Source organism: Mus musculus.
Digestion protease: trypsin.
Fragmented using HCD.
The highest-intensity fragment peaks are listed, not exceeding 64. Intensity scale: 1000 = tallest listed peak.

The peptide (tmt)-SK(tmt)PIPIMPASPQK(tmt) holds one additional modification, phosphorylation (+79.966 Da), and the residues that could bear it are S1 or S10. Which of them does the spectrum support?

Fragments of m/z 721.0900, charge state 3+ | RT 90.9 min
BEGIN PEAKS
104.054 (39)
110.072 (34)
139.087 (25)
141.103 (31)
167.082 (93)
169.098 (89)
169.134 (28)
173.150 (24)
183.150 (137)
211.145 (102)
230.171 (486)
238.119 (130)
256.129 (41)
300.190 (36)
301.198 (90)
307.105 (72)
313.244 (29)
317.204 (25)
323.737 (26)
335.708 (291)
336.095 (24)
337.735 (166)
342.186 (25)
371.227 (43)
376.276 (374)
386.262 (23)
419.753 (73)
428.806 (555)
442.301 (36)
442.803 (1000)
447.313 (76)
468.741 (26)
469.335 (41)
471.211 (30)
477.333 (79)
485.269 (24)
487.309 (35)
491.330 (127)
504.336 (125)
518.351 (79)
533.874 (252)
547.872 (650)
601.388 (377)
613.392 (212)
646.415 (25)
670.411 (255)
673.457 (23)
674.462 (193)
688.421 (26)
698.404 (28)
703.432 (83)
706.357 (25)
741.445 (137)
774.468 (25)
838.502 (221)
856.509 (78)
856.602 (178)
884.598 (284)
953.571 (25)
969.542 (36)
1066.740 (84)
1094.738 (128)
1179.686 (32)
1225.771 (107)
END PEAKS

Ion evidence (b4++ at 442.803, b6++ at 547.872 and b4 at 884.598) fits S10, not S1. S10 bears the modification, and the peptide is (tmt)-SK(tmt)PIPIMPAS(ph)PQK(tmt).

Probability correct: 99%
Assigned peaks: 104.054 M immonium; 141.103 internal PA-CO; 169.098 internal PA; 183.150 internal PI-CO; 211.145 internal PI; 230.171 tag ion; 301.198 y3++; 317.204 b1; 335.708 y4-H3PO4++; 336.095 internal PAS(ph); 337.735 b2++; 342.186 internal PIM; 371.227 y5-H3PO4++; 376.276 y1; 386.262 b3++; 419.753 y6-H3PO4++; 442.803 b4++; 468.741 y6++; 485.269 y7-H3PO4++; 487.309 y2-NH3; 491.330 b5++; 504.336 y2; 547.872 b6++; 601.388 y3; 613.392 b7++; 670.411 y4-H3PO4; 674.462 b2; 741.445 y5-H3PO4; 838.502 y6-H3PO4; 856.602 a4; 884.598 b4; 969.542 y7-H3PO4; 1066.740 a6; 1094.738 b6; 1179.686 y9-H3PO4; 1225.771 b7